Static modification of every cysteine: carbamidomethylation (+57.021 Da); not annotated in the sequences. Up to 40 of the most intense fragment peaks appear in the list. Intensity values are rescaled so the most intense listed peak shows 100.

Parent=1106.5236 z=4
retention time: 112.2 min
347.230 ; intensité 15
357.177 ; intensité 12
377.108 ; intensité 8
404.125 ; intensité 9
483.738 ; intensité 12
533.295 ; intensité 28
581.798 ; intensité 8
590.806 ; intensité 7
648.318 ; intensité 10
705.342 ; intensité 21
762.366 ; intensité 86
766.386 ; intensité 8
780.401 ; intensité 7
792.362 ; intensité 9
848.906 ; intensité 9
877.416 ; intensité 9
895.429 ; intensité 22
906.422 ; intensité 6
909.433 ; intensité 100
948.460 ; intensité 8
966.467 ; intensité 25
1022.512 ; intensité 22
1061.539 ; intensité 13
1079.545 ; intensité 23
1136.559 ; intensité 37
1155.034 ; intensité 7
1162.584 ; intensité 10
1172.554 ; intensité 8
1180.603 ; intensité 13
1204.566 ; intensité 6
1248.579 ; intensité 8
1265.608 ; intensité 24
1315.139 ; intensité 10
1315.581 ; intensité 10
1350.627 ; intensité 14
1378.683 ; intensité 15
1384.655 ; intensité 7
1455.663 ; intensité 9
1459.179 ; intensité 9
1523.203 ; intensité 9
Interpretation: EPRPNSVDALTCDQLDVNFHVGYASMQLENLFGGDGELSK
Conf.: 0.99
Chemical formula: C190H292N52O66S2; Error: +2.7 ppm; Explained intensity: 91%; Source protein: Hemolymph juvenile hormone binding protein (A0A8R1WFH9); Position in protein: 571-610; Species: Bombyx mori; Measured neutral mass: 4422.065 Da; Order taken from the database: E1-V7, C12-D13, V17-H20, G22-M26, G36-E37, L38-K40
Peak annotations: y3 at 347.230 | int(DQL) at 357.177 | int(CDQ) at 404.125 | b9 2+ at 483.738 | y5 at 533.295 | b11-H2O 2+ at 581.798 | b11 2+ at 590.806 | y6 at 648.318 | y7 at 705.342 | y8 at 762.366 | b7 at 780.401 | b14 2+ at 792.362 | b15 2+ at 848.906 | b8-H2O at 877.416 | b8 at 895.429 | b16 2+ at 906.422 | y9 at 909.433 | b9-H2O at 948.460 | b9 at 966.467 | y10 at 1022.512 | b10-H2O at 1061.539 | b10 at 1079.545 | y11 at 1136.559 | b20 2+ at 1155.034 | b11-H2O at 1162.584 | b11 at 1180.603 | b21 2+ at 1204.566 | y12-NH3 at 1248.579 | y12 at 1265.608 | y13 at 1378.683 | b25-H2O 2+ at 1384.655 | b13 at 1455.663 | b26 2+ at 1459.179 | b27 2+ at 1523.203

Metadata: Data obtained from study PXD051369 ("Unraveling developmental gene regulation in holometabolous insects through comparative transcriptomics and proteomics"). The sample derives from Bombyx mori. Enzyme: trypsin. The instrument was Orbitrap Exploris 480, and the fragmentation method was HCD.